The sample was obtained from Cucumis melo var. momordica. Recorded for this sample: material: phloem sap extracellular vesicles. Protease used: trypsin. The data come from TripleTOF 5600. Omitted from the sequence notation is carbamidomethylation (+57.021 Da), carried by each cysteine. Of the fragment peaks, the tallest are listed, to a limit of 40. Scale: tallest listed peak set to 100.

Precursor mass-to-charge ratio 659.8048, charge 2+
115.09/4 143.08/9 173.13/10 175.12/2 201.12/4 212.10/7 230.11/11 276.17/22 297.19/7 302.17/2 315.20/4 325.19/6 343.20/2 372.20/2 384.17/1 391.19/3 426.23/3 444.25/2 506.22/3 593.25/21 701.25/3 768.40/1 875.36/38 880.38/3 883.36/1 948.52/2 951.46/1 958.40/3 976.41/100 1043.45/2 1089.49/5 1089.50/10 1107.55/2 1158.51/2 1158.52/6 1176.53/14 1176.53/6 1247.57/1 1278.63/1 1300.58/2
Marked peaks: a2 = 173.13; y1 = 175.12; b2 = 201.12; y2 = 276.17; y3 = 391.19; b5 = 506.22; b6 = 593.25; b10 = 1043.45
Peptide candidates:
  SLSM[Oxidation]ASSTFDTR | 98%
Mods: oxidation on M4
Elemental formula: C53H87N15O22S
Explained intensity: 21%
Bond coverage: 6 of 11
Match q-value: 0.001
From protein: Receptor-like protein kinase (E5676_scaffold250G001220, A0A5D3DKA8)
Protein positions: 30-41
Taxon: Cucumis melo
Measured neutral mass: 1317.595 Da
Residues whose order the peaks leave open: S1-L2, S3-A5, S7-F9